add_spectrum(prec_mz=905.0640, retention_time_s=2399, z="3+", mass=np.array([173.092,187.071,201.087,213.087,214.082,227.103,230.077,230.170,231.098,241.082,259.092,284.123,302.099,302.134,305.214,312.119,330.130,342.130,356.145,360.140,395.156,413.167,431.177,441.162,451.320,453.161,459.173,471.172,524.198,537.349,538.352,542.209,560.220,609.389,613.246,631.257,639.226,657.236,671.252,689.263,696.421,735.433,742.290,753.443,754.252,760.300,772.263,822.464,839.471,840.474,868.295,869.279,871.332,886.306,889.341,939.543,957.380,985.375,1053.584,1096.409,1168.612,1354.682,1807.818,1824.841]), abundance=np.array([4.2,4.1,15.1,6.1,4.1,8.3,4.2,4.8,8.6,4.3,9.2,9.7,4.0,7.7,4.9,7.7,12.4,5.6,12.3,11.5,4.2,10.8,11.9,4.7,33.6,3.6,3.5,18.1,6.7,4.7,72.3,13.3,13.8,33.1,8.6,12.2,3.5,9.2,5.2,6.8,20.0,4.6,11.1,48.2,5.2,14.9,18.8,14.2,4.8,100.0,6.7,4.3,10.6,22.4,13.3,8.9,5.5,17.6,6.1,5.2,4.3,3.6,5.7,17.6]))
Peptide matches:
1. AETEEAEEPEEDGEDNVSGSASK[TMTpro] [99%]
Mods: a TMTpro tag on K23 | Molecular formula: C102[13C]7H170N26[15N]2O52 | Calculated monoisotopic mass: 2712.1694 Da | Explained intensity: 83% | Backbone bonds with an ion: 17 of 22 | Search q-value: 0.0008 | From protein: Microtubule-associated protein 1B (Map1b, P15205) | Location: 939-961 | Protein's organism: Rattus norvegicus | Neutral mass: 2712.170 Da | Order not shown by the fragments: A1-E2, P9-D12, G13-E14
Matched peaks: 173.092: a2+, 187.071: internal-GE, 201.087: b2+, 213.087: internal-ET-H2O, 227.103: internal-EP, 230.077: internal-DN, 231.098: internal-ET, 241.082: internal-EE-H2O, 259.092: internal-EE, 284.123: b3-H2O+, 302.099: internal-EDG, 302.134: b3+, 305.214: tag ion, 312.119: internal-EEA-H2O, 330.130: internal-EEA, 342.130: internal-ETE-H2O, 356.145: internal-EEP, 360.140: internal-ETE, 413.167: b4-H2O+, 431.177: b4+, 451.320: y1+, 459.173: internal-EEAE, 471.172: internal-PEED, 538.352: y2+, 542.209: b5-H2O+, 560.220: b5+, 609.389: y3+, 613.246: b6-H2O+, 631.257: b6+, 657.236: internal-PEEDGE, 696.421: y4+, 735.433: y5-H2O+, 742.290: b7-H2O+, 753.443: y5+, 760.300: b7+, 822.464: y6-H2O+, 840.474: y6+, 871.332: b8-H2O+, 889.341: b8+, 939.543: y7+, 1053.584: y8+, 1168.612: y9+, 1354.682: y11+, 1807.818: y15-NH3+, 1824.841: y15+

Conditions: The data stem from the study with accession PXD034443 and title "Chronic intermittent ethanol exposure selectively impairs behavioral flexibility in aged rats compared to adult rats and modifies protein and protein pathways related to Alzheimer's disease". Sample species: Rattus norvegicus. Proteins were cut into peptides with trypsin. MS used: Q Exactive HF.